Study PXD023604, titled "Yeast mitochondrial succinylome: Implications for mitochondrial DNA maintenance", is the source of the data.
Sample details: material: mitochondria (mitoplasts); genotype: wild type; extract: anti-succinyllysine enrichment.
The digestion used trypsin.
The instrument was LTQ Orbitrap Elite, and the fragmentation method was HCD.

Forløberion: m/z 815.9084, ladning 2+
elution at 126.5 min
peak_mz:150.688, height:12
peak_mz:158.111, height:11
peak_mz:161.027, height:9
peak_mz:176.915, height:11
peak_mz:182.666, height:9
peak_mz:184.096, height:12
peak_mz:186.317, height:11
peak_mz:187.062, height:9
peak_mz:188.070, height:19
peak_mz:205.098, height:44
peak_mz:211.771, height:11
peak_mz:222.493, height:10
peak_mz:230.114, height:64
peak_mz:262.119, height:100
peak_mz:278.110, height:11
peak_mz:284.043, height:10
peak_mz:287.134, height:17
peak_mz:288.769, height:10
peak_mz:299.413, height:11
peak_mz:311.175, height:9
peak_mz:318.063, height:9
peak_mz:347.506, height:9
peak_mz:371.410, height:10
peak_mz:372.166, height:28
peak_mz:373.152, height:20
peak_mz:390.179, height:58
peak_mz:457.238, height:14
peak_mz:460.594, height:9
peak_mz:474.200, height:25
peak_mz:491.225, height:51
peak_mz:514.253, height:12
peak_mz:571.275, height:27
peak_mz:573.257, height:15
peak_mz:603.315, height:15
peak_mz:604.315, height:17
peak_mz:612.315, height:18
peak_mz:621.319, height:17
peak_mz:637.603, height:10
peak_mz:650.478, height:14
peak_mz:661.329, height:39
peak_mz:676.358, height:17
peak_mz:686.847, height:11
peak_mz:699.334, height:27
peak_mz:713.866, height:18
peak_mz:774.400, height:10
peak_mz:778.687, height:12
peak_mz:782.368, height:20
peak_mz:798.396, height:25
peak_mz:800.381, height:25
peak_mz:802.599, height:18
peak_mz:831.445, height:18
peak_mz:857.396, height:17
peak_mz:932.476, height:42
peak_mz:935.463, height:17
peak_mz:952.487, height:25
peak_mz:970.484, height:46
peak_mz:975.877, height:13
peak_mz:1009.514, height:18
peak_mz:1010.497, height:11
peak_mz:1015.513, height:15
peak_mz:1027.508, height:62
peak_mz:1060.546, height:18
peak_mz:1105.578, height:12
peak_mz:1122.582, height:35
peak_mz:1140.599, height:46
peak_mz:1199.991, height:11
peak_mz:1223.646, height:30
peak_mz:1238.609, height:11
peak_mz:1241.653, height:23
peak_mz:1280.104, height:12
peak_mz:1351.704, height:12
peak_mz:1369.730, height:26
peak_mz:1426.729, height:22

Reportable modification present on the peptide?
Reportable modification: yes; succinylation on K4.

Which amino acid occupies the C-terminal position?
Tryptophan, symbol W.

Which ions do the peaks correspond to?
m/z 205.098: y(1)
m/z 230.114: internal QT
m/z 262.119: y(2)
m/z 287.134: internal QTG
m/z 372.166: y(3)-H2O
m/z 373.152: y(3)-NH3
m/z 390.179: y(3)
m/z 474.200: y(4)-NH3
m/z 491.225: y(4)
m/z 514.253: b(9)++
m/z 571.275: b(4)
m/z 573.257: internal DK(succ)QT
m/z 604.315: y(5)
m/z 612.315: b(11)-H2O++
m/z 621.319: b(11)++
m/z 661.329: y(6)
m/z 676.358: b(12)-H2O++
m/z 699.334: b(5)
m/z 713.866: b(13)++
m/z 774.400: y(7)
m/z 782.368: b(6)-H2O
m/z 800.381: b(6)
m/z 831.445: y(8)
m/z 857.396: b(7)
m/z 932.476: y(9)
m/z 952.487: b(8)-H2O
m/z 970.484: b(8)
m/z 1009.514: b(9)-H2O
m/z 1010.497: b(9)-NH3
m/z 1027.508: b(9)
m/z 1060.546: y(10)
m/z 1122.582: b(10)-H2O
m/z 1140.599: b(10)
m/z 1223.646: b(11)-H2O
m/z 1241.653: b(11)
m/z 1351.704: b(12)-H2O
m/z 1426.729: b(13)

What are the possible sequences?
LNDK(succ)QTGLGLTQGW
Assignment confidence: fairly high
Lower-ranked matches: -

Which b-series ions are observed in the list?
b4, b5, b6, b7, b8, b9, b10, b11 and b13.